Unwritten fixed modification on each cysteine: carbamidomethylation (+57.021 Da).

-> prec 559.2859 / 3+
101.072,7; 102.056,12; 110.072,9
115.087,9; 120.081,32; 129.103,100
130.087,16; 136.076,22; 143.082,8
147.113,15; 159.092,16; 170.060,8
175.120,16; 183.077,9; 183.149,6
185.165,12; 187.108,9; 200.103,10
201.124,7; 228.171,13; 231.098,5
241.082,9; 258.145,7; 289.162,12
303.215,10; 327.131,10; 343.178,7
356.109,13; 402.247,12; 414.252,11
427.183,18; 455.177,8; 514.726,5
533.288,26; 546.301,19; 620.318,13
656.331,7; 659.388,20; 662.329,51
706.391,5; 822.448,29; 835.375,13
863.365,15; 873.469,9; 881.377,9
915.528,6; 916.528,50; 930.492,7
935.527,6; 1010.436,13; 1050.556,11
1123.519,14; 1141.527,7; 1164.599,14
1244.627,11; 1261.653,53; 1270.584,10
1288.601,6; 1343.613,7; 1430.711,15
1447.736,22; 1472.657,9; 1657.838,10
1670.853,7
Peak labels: 129.103 [y1-H2O] | 120.081 [Imm-F] | 130.087 [y1-NH3] | 863.365 [b7-H2O] | 147.113 [y1] | 1123.519 [b9-H2O] | 1010.436 [b8-H2O] | 102.056 [a1] | 1270.584 [b10-H2O] | 881.377 [b7] | 241.082 [b2-H2O] | 110.072 [Imm-H] | 1141.527 [b9] | 101.072 [Imm-Q] | 258.145 [y2-NH3] | 1288.601 [b10] | 514.726 [b8++] | 231.098 [a2]
Sequences that fit:
1. EEEAREHFLFLQK [90%]
Mods: none
Monoisotopic mass: 1674.8366 Da
Matched intensity: 31%
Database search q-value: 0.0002
Protein match: NTF2 domain-containing protein (Tb10.70.5500, Q38C20)
Species: Trypanosoma brucei
Observed mass: 1674.836 Da
Order taken from the database: E1-H7, L11-Q12

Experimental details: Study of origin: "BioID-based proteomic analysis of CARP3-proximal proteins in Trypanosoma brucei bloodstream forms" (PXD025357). Sampled organism(s): Trypanosoma brucei. Experimental condition: material: cells; time: bloodstream form. The peptides result from digestion with trypsin. The measurements were made on Q Exactive. Fragment m/z values are singly charged equivalents where a charge could be assigned, and as recorded otherwise.